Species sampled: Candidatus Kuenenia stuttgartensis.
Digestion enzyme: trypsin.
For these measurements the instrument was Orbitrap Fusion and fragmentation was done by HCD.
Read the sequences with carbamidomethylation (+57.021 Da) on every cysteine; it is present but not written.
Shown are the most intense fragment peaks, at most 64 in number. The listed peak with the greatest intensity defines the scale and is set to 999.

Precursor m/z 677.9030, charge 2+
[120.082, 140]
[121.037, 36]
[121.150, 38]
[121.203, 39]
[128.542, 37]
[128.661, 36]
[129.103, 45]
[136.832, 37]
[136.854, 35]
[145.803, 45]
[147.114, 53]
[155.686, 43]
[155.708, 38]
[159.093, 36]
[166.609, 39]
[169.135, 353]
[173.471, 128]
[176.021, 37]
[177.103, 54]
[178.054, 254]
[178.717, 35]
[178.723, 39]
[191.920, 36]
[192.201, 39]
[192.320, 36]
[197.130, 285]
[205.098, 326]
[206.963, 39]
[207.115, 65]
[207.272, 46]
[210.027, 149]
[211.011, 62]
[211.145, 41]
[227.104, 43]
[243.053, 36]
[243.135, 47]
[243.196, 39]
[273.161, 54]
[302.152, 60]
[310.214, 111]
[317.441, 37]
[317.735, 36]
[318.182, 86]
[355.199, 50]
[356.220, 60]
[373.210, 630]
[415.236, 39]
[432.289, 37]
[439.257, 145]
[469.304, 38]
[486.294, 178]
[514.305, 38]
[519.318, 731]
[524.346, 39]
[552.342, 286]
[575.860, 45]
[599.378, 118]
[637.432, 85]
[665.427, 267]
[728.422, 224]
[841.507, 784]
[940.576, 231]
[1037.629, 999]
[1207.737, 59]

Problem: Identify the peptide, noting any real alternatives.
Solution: FGLPVLELLPEK (prob. 99%)

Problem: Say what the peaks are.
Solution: 147.114 (y1) | 373.210 (y3) | 486.294 (y4) | 599.378 (y5) | 728.422 (y6) | 841.507 (y7) | 940.576 (y8) | 1037.629 (y9) | 519.318 (y9^2+) | 575.860 (y10^2+) | 1207.737 (y11) | 205.098 (b2) | 318.182 (b3) | 415.236 (b4) | 514.305 (b5) | 129.103 (y1-H2O) | 355.199 (y3-H2O) | 177.103 (a2) | 169.135 (internal PV-CO) | 197.130 (internal PV) | 211.145 (internal LP) | 227.104 (internal PE) | 243.135 (internal LE) | 310.214 (internal LPV) | 356.220 (internal LEL) | 439.257 (internal PVLE) | 469.304 (internal LELL) | 552.342 (internal PVLEL) | 665.427 (internal PVLELL) | 120.082 (immonium F)